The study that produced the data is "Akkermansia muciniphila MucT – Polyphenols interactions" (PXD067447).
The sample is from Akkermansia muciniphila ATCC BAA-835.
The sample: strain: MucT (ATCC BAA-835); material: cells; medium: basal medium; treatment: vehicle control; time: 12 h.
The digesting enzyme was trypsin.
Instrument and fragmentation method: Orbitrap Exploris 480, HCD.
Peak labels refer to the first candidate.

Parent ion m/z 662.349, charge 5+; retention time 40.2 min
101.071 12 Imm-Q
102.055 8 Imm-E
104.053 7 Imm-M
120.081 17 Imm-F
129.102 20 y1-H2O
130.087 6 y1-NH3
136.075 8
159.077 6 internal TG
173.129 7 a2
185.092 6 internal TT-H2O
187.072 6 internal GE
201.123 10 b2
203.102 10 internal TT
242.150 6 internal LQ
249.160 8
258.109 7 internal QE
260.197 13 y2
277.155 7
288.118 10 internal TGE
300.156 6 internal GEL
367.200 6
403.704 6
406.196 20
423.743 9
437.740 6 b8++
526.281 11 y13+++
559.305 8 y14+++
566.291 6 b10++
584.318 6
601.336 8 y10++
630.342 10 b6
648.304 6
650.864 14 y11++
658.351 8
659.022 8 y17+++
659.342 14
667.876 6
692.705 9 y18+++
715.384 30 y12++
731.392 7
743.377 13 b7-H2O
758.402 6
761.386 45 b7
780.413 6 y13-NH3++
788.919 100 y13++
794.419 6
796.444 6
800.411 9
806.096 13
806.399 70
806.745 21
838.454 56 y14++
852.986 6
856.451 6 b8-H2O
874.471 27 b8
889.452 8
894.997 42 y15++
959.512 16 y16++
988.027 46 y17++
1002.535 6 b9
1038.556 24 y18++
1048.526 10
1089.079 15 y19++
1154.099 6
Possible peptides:
1. ISEKATMLQETTGELVFEVDRDANKIEIK (confidence 0.99)
Chemical formula: C143H239N37O50S
Bonds covered: 16 of 28
Source protein: Large ribosomal subunit protein uL23 (rplW, B2UMT8)
Location: 13-41
Organism: Akkermansia muciniphila
Residues whose order the peaks leave open: I1-S2, E3-T6, D20-E27, I28-K29